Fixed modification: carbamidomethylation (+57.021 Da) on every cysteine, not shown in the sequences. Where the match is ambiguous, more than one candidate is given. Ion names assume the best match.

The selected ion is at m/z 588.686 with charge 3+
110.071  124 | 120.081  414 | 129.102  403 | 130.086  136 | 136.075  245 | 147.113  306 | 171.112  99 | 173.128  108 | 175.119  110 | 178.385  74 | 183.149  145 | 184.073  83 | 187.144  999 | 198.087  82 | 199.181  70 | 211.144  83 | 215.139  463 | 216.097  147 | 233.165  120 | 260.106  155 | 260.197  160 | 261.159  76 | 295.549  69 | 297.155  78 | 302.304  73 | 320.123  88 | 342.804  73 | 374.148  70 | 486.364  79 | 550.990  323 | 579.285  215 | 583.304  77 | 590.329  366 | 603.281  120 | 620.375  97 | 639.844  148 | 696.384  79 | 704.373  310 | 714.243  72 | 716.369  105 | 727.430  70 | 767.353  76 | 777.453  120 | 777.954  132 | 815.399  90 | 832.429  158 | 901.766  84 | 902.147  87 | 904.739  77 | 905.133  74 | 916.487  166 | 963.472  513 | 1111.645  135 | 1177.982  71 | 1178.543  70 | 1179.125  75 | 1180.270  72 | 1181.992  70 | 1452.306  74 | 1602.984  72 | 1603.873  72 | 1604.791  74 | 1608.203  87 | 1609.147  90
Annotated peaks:
147.113: y1 +K
260.197: y2 +L
187.144: y3++ +I
486.364: y4 +I
1111.645: y9
620.375: y10++ +K
777.453: y13++ +TNV
550.990: y14+++ +P
211.144: b2 +LP
639.844: b11++
696.384: b12++ +I
129.102: y1-H2O
130.086: y1-NH3
183.149: a2
110.071: imm. H
136.075: imm. Y
777.954: y13++ M+1
ID: LPTNVKPLHYDIILK (99%)
Elemental formula: C84H138N20O21
Calculated mass: 1763.0345 Da
Matched intensity: 38%
Backbone bonds with an ion: 8 of 14
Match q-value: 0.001
Source protein: Puromycin-sensitive aminopeptidase and related aminopeptidases (A0A0F7SL58)
Protein positions: 46-60
Measured neutral mass: 1763.036 Da
Stretches of unproven order: T3-V5, P7-D11

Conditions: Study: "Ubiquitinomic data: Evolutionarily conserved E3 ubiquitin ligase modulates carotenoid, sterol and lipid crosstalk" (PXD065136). The sample was sourced from Phaffia rhodozyma. Digestion protease: trypsin. For these measurements the instrument was Q Exactive HF-X and fragmentation was done by HCD.